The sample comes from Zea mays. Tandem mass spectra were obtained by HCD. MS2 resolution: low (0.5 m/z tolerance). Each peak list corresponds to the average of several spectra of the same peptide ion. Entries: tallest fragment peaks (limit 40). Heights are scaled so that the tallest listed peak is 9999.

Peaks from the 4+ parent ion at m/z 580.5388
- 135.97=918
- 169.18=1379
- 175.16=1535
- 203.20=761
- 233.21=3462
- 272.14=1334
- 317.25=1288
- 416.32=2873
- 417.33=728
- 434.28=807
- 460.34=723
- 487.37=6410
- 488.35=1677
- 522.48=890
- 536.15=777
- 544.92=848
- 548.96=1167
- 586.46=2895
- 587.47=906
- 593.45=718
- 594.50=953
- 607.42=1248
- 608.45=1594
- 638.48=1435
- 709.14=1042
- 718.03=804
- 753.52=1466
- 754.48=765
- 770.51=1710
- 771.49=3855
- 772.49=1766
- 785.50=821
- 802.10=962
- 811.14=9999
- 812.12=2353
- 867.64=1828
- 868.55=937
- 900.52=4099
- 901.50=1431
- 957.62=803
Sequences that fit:
1. AALEHAC[Carbamidomethyl]PHTVSC[Carbamidomethyl]ADIVAVAAR [0.99]
Molecular formula: C97H159N31O31S2 | Calculated monoisotopic mass: 2318.1260 Da | Explained intensity: 52% | Stretches of unproven order: A1-A6, C7-T10, S12-C13, A14-D15
Peak assignments: [(175.16, "y1"), (317.25, "y3"), (416.32, "y4"), (417.33, "y4 isotope"), (487.37, "y5"), (488.35, "y5 isotope"), (544.92, "b10++"), (586.46, "y6"), (587.47, "y6 isotope"), (593.45, "b6"), (594.50, "b11++"), (607.42, "y12-H2O++"), (718.03, "b13++"), (753.52, "b14++ or b7"), (802.10, "b15-H2O++"), (811.14, "b15++"), (867.64, "b16++")]